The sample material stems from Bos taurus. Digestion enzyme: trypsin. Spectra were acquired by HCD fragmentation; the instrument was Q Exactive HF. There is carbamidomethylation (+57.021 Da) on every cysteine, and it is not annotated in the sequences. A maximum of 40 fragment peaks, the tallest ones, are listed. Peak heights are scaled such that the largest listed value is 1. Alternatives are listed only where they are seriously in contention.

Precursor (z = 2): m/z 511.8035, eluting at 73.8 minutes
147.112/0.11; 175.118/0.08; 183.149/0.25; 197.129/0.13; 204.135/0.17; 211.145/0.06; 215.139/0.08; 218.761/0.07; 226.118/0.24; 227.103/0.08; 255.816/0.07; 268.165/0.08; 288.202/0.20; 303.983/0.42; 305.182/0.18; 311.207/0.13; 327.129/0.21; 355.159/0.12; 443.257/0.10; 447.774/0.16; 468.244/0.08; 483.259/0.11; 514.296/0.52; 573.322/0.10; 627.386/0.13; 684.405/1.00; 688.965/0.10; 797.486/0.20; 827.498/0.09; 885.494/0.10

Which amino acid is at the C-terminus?
It is arginine (R).

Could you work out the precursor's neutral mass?
With 1.00728 as the proton mass, (m/z − 1.00728) × 2 = 1021.592 Da.

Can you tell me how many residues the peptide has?
10 residues.

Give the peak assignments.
{"684.405": "y6", "514.296": "y4", "183.149": "int PL-CO", "226.118": "b3", "288.202": "y2", "797.486": "y7", "447.774": "y8²⁺", "627.386": "y5", "268.165": "int GPL", "175.118": "y1", "227.103": "int PE", "211.145": "int PL"}

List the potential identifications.
AGPLGLPEIR (99%)

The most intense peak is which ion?
The peak at m/z 684.405 belongs to y6, i.e. the last 6 residues (GLPEIR), charge 1+.

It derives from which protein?
Phosphatase and actin regulator (PHACTR1, A0A3Q1LPU4), residues 424 to 433.